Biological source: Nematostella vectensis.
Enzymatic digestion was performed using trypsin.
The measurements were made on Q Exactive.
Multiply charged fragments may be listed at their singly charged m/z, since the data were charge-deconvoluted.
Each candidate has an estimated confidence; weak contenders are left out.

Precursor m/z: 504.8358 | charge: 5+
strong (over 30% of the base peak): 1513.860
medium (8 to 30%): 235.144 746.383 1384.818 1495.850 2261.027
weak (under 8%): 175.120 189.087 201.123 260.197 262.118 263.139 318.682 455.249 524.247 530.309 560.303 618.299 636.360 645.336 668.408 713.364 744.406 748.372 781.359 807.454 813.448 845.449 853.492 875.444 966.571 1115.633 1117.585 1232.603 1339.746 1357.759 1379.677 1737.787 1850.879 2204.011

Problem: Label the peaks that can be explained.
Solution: 530.309 [y4] | 645.336 [y5] | 744.406 [y6] | 875.444 [y7] | 1117.585 [y9] | 1232.603 [y10] | 1379.677 [y11] | 1737.787 [y15] | 1850.879 [y16] | 2204.011 [y19] | 2261.027 [y20] | 189.087 [b2]

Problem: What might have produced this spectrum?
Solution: STAGDTHLGGEDFDNKMVDHFVK
Confidence: near certain, 99%
Not ruled out: none found